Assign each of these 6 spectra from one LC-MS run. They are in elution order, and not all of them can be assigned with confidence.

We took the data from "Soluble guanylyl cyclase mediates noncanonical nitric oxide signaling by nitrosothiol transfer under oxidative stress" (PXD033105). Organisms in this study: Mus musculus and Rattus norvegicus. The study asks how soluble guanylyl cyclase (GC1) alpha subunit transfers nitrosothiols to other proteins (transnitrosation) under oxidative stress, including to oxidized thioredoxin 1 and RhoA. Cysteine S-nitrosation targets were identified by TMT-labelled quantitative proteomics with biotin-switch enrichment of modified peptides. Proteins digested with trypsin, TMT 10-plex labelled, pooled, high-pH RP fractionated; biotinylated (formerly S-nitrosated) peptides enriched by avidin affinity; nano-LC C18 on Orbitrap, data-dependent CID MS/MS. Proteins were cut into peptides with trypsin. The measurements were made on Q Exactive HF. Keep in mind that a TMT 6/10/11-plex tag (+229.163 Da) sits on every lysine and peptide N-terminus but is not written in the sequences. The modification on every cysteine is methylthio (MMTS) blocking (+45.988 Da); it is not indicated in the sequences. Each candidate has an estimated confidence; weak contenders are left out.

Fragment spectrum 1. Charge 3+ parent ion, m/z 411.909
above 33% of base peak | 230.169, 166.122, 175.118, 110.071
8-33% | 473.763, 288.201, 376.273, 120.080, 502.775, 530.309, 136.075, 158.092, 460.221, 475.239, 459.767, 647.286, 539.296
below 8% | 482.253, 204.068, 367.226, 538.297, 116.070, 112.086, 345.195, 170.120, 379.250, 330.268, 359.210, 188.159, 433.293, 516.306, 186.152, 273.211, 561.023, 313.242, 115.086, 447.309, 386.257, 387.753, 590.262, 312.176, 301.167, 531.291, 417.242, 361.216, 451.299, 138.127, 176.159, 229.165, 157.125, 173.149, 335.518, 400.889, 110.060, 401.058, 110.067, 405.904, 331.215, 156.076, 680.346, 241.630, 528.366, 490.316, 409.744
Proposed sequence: none found
Precursor neutral mass: 1232.705 Da

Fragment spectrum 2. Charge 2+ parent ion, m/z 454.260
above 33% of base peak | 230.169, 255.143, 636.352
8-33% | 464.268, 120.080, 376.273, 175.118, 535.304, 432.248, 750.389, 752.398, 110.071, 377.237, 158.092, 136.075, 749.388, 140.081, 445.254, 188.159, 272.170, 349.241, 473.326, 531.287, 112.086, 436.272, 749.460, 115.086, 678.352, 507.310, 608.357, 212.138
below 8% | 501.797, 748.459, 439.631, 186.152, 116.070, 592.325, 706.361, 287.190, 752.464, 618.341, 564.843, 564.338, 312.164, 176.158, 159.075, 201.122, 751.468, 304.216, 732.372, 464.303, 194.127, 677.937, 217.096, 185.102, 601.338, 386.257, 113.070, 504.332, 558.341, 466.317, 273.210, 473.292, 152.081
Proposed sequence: no confident match
Precursor neutral mass: 906.505 Da

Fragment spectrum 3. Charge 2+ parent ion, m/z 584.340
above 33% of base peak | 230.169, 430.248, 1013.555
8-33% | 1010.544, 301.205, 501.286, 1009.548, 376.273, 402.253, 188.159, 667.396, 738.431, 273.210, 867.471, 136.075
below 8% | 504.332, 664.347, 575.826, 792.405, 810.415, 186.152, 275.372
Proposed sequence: no reliable match
Precursor neutral mass: 1166.665 Da

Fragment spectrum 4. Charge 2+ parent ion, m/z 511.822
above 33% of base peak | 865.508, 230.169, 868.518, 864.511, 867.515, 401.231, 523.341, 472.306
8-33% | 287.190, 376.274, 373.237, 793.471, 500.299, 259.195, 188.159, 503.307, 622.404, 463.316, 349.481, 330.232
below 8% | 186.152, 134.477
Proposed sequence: no peptide assigned
Precursor neutral mass: 1021.629 Da

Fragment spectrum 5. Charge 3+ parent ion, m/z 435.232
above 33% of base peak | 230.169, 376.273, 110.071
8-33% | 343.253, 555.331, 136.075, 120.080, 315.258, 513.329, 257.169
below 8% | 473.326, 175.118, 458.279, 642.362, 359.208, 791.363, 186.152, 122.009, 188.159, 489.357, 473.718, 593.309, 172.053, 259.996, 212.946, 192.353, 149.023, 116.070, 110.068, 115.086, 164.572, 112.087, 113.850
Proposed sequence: LPDSCHK
How sure: more likely than not, 70%
Precursor neutral mass: 1302.674 Da
Ions assigned: 110.071 = immonium H, 230.169 = cleaved tag, 257.169 = y2(2+), 315.258 = a1, 343.253 = b1, 376.273 = y1, 513.329 = y2, 555.331 = b3, 642.362 = b4, 791.363 = b5

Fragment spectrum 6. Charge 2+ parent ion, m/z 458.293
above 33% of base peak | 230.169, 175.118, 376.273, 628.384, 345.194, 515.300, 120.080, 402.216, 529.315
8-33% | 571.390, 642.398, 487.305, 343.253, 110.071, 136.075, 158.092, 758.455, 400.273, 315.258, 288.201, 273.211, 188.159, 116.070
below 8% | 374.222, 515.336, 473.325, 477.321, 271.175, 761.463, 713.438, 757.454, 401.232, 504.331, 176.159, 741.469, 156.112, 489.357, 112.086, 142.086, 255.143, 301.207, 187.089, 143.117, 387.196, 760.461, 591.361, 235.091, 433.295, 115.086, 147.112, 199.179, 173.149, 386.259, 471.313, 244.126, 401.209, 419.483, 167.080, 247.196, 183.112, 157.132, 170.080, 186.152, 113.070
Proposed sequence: unassigned
Precursor neutral mass: 914.571 Da